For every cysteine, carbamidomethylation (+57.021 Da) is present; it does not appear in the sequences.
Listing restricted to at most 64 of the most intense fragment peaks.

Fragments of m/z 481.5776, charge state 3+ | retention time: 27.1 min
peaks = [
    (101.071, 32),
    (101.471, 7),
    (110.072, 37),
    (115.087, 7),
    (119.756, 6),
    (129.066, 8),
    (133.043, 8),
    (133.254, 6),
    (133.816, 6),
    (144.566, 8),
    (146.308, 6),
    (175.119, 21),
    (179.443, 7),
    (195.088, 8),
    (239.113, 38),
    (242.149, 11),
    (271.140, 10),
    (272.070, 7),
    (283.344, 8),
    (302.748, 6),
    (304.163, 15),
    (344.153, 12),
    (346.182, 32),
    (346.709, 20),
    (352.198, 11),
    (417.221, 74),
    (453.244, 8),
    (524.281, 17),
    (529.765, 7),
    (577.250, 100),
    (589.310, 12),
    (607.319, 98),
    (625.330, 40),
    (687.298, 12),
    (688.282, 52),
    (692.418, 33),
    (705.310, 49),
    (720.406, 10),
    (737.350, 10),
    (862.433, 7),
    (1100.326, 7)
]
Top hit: HTITATLQCAGNR - very strong
Molecular formula: C58H99N21O20S | Monoisotopic mass: 1441.7096 Da | Share of listed intensity explained: 76% | Protein match: Sulfite oxidase (suox, A0A8C4EDH6) | Taxon: Dicentrarchus labrax | Order taken from the database: H1-T2, G11-N12
Peaks accounted for: 101.071 -> immonium Q, 110.072 -> immonium H, 129.066 -> internal-AG, 133.043 -> immonium C(cam), 175.119 -> y1+, 239.113 -> b2+, 242.149 -> internal-LQ, 304.163 -> b6-H2O++, 346.182 -> y3+, 352.198 -> b3+, 417.221 -> y4+, 453.244 -> b4+, 524.281 -> b5+, 577.250 -> y5+, 607.319 -> b6-H2O+, 625.330 -> b6+, 688.282 -> y6-NH3+, 705.310 -> y6+, 720.406 -> b7-H2O+

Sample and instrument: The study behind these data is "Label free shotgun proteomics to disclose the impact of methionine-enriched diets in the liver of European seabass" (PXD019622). Organism: Dicentrarchus labrax. Sample details: material: liver; time: 85 days of feeding. Proteins were digested with trypsin. The instrument used was Q Exactive.